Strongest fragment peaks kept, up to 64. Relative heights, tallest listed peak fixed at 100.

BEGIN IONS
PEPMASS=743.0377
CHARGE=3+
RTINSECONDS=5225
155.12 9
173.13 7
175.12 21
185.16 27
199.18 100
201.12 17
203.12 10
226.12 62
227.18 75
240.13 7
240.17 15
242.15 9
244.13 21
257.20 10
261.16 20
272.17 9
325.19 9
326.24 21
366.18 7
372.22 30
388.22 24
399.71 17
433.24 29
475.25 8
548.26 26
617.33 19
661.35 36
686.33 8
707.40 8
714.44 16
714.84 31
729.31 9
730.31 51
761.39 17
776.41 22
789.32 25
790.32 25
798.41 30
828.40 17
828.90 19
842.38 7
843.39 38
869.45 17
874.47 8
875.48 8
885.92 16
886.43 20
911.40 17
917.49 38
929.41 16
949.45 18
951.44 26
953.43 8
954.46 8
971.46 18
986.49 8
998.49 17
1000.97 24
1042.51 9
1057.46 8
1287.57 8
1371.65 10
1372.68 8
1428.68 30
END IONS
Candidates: {"LIVMDNLGPEQERDTGSPQK": "90%"}
Formula: C93H155N27O34S
Calculated mass: 2226.0950 Da
Mass error: -1.7 ppm
Intensity explained: 34%
Bond coverage: 8 of 19
From protein: Sipa1l3 protein (Sipa1l3, Q4VBF3)
Protein positions: 560-579
Taxon: Mus musculus
Order not fixed by the main ion series: N6-L7, P9-D14, T15-S17, P18-K20
Identified fragments: 199.18 -> a2, 227.18 -> b2, 326.24 -> b3, 372.22 -> y3, 617.33 -> y6, 686.33 -> y12++, 714.84 -> y13++, 828.40 -> y15++, 828.90 -> y15++ isotope, 885.92 -> y16++, 886.43 -> y16++ isotope, 951.44 -> y17++, 1000.97 -> y18++, 1371.65 -> y12, 1428.68 -> y13

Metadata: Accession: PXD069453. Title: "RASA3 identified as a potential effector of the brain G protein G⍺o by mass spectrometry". Taxon: Mus musculus. Sample details: material: whole brain lysate immunoprecipitate; treatment: control IgG IP; extract: gel plug in-gel tryptic digest. For digestion, trypsin was used. Which instrument? Q Exactive Plus.